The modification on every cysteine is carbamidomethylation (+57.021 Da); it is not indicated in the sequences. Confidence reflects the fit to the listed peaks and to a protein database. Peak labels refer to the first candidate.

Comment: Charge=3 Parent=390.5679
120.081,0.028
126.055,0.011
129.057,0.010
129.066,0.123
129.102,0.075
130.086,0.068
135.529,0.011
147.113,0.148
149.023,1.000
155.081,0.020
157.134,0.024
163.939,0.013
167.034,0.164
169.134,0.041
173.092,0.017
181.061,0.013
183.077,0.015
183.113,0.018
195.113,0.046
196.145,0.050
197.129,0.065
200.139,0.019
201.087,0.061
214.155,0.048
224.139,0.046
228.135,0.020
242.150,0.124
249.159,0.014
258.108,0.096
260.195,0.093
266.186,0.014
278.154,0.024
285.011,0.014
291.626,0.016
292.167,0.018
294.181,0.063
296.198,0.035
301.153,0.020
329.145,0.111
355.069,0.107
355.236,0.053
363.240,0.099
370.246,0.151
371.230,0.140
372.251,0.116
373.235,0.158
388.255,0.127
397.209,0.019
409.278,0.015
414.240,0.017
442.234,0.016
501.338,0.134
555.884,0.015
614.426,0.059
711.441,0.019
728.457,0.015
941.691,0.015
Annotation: y1 (147.113), y2 (260.195), y3 (388.255), y4 (501.338), y5 (614.426), y6 (728.457), b2 (129.066), b3 (258.108), b4 (329.145), b5 (442.234), y1-H2O (129.102), y1-NH3 (130.086), y3-H2O (370.246), y3-NH3 (371.230), y6-NH3 (711.441), a4 (301.153), internal LIQ (355.236)
ID: GAEALNLIQLK - firm, 99%
PTMs: none; Formula: C52H92N14O16; Calculated mass: 1168.6816 Da; Precursor mass error: +0.3 ppm; Bond coverage: 9 of 10; Organism: Trichoplusia ni

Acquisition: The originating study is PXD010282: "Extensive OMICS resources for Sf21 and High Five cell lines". Organisms in this study: Spodoptera frugiperda and Trichoplusia ni. Digest: trypsin. Fragment m/z values are singly charged equivalents where a charge could be assigned, and as recorded otherwise.